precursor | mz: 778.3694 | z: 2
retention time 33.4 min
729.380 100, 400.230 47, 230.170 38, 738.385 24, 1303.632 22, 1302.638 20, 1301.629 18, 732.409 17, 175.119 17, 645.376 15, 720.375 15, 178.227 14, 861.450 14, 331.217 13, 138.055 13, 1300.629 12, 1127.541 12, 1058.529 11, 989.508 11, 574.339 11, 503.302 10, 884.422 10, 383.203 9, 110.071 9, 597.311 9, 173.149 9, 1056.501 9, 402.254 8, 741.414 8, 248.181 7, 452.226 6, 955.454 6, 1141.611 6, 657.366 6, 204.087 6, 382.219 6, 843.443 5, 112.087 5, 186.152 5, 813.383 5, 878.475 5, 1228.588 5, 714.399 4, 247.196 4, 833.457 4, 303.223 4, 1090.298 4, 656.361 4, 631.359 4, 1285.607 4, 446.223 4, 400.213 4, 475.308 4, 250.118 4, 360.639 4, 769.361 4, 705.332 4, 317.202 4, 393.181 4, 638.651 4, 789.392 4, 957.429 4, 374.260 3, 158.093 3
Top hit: [+229.1629]-TATAASEQS[+79.9663]PGAR - confident, 99%
PTMs: a TMT 6/10/11-plex tag on the N-terminus and phosphorylation on S9; Molecular formula: C57[13C]4H104N18[15N]O26P; Theoretical neutral mass: 1554.7242 Da; Error: +0.0 ppm; Protein: NEDD4-like E3 ubiquitin-protein ligase WWP2 (Wwp2, Q9DBH0); Location: 203-215
Fragment annotation:
175.12 y1
400.23 y4
331.22 b1
402.25 b2
503.30 b3
574.34 b4
645.38 b5
732.41 b6
861.45 b7
989.51 b8
158.09 y1-NH3
382.22 y4-H2O
383.20 y4-NH3
597.31 y6-H3PO4
813.38 y8-H3PO4
884.42 y9-H3PO4
955.45 y10-H3PO4
1056.50 y11-H3PO4
1127.54 y12-H3PO4
714.40 b6-H2O
843.44 b7-H2O
1058.53 b9-H3PO4
303.22 a1
374.26 a2
475.31 a3
833.46 a7
729.38 p-H3PO4 2+
769.36 p-H2O 2+
112.09 imm. R-NH3
230.17 whole tag

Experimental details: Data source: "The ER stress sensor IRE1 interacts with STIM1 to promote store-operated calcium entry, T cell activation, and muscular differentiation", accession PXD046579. The material is from Mus musculus. Recorded for this sample: strain: mouse embryonic fibroblasts; material: cells; medium: 25 mM glucose medium; extract: Fe-NTA phosphopeptide enrichment; mixed genotypes: IRE1 knockout and IRE1 knockout with IRE1-HA re-expression. Digestion was done with trypsin. The spectra come from Orbitrap Fusion Lumos, and fragmentation was by HCD.